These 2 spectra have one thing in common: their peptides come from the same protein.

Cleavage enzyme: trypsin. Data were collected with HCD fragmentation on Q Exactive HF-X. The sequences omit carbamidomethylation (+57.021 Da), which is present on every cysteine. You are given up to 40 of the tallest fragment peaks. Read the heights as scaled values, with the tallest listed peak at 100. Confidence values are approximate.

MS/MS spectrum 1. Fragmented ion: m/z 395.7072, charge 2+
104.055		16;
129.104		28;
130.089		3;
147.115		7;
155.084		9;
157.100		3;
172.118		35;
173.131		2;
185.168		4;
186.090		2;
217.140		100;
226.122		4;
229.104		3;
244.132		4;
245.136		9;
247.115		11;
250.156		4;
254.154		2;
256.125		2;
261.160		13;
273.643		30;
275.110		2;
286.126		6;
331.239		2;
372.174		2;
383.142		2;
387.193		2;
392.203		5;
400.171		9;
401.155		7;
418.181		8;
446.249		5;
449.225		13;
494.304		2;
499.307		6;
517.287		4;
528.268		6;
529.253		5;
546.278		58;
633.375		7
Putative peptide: MIPGMNK (99%)
Peak assignments: {"104.055": "Imm-M", "129.104": "y1-H2O", "130.089": "y1-NH3", "147.115": "y1", "155.084": "internal PG", "217.140": "a2", "244.132": "y2-NH3", "245.136": "b2", "261.160": "y2", "273.643": "y5++", "286.126": "internal PGM", "387.193": "prec-NH3++", "392.203": "y3", "400.171": "internal PGMN", "449.225": "y4", "529.253": "y5-NH3", "546.278": "y5"}

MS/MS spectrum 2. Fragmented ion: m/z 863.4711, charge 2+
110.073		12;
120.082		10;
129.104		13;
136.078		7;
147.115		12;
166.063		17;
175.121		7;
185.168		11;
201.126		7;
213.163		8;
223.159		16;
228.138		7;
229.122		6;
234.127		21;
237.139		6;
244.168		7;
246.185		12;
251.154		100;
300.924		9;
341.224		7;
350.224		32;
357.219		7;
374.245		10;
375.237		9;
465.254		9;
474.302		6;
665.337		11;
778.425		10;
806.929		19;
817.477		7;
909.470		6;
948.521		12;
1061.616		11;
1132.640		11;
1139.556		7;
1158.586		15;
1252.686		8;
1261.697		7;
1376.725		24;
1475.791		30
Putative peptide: LHVDEALMTELVEVK (99%)
Peak assignments: {"110.073": "Imm-H", "129.104": "y1-H2O", "147.115": "y1", "185.168": "internal LV-CO", "201.126": "internal VE-CO", "213.163": "internal LV", "223.159": "a2", "229.122": "internal VE", "237.139": "internal HV", "246.185": "y2", "251.154": "b2", "350.224": "b3", "357.219": "y3-H2O", "465.254": "b4", "474.302": "y4", "665.337": "b6", "778.425": "b7", "806.929": "y14++", "817.477": "y7", "909.470": "b8", "948.521": "y8", "1061.616": "y9", "1132.640": "y10", "1139.556": "b10", "1261.697": "y11", "1376.725": "y12", "1475.791": "y13"}

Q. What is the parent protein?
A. Signal recognition particle protein (ffh, A0A1D2K7G6, Brochothrix thermosphacta).

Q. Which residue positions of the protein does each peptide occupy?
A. LHVDEALMTELVEVK (196-210), MIPGMNK (353-359).

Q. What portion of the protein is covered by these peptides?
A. In residues: 22 of 454, or 5%.